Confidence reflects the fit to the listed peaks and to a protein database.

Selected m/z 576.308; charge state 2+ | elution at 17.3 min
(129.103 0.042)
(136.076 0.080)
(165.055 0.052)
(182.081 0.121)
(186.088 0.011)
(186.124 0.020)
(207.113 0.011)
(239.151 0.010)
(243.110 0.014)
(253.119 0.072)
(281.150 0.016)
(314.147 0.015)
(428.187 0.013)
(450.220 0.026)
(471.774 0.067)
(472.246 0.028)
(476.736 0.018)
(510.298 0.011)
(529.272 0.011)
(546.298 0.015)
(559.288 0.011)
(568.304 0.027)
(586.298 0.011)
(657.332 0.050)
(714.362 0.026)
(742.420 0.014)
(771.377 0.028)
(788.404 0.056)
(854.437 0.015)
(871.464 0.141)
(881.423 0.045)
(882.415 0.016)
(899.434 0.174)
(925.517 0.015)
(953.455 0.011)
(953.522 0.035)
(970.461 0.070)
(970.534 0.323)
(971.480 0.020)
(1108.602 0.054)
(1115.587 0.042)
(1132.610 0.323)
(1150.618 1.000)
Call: KKREAEEVY (confidence 90%)
Molecular formula: C50H82N14O17 | Theoretical neutral mass: 1150.5982 Da | Explained intensity: 22% | Backbone bonds with an ion: 3 of 8 | From protein: Putative RNA-binding protein Luc7-like 2 (LUC7L2, Q9Y383) | Location: 165-173 | Measured neutral mass: 1150.601 Da
Peak annotations: 136.08 Y immonium, 182.08 y1, 281.15 y2, 742.42 b6, 854.44 b7-NH3, 871.46 b7, 970.53 b8

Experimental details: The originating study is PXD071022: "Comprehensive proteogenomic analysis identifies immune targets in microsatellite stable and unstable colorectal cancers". Sample organism: Homo sapiens. Sample conditions: material: primary tumor tissue (colon); clinical group: colorectal adenocarcinoma; extract: HLA class I peptides (W6/32 immunoprecipitation). The peptides under study were measured in the absence of a protease digestion step. For these measurements the instrument was Orbitrap Ascend.